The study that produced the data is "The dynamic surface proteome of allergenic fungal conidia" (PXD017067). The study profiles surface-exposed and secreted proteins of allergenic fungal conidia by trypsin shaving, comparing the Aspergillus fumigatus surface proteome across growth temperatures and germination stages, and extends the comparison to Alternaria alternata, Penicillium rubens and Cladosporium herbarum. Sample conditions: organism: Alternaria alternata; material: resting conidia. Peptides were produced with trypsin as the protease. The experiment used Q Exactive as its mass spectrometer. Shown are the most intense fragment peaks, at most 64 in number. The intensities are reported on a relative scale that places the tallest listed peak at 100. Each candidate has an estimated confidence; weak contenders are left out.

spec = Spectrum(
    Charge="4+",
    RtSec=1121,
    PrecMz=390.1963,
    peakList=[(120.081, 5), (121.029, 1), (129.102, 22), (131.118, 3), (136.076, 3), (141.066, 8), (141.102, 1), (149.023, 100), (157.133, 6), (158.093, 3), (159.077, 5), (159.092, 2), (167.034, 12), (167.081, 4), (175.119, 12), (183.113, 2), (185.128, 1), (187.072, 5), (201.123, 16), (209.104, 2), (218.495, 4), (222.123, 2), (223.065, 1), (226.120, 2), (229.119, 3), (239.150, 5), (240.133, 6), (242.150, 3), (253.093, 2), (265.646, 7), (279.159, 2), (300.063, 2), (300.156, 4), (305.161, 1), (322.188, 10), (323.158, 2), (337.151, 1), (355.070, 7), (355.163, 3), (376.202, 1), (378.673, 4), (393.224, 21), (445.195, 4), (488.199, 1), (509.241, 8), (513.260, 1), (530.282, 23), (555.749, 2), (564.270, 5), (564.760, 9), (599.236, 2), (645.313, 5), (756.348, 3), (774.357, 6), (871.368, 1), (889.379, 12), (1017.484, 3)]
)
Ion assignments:
| m/z | ion |
|---|---|
| 120.08 | Imm-F |
| 157.13 | a2 |
| 158.09 | y1-NH3 |
| 175.12 | y1 |
| 185.13 | b2 |
| 265.65 | y4++ |
| 300.16 | b3 |
| 305.16 | y2-NH3 |
| 322.19 | y2 |
| 323.16 | y5++ |
| 376.20 | y3-NH3 |
| 378.67 | y6-H2O++ |
| 393.22 | y3 |
| 445.20 | y7++ |
| 488.20 | int KDED |
| 509.24 | y8++ |
| 513.26 | y4-NH3 |
| 530.28 | y4 |
| 564.27 | y9-H2O++ |
| 564.76 | y9-NH3++ |
| 645.31 | y5 |
| 756.35 | y6-H2O |
| 774.36 | y6 |
| 871.37 | y7-H2O |
| 889.38 | y7 |
| 1017.48 | y8 |
Putative peptide: LADLQKDEDHAFR
P(correct): 99%
Chemical formula: C67H104N20O23
Monoisotopic mass: 1556.7583 Da
Intensity explained: 40%
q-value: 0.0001
Observed mass: 1556.756 Da
Peptide ends: one end was not made by the enzyme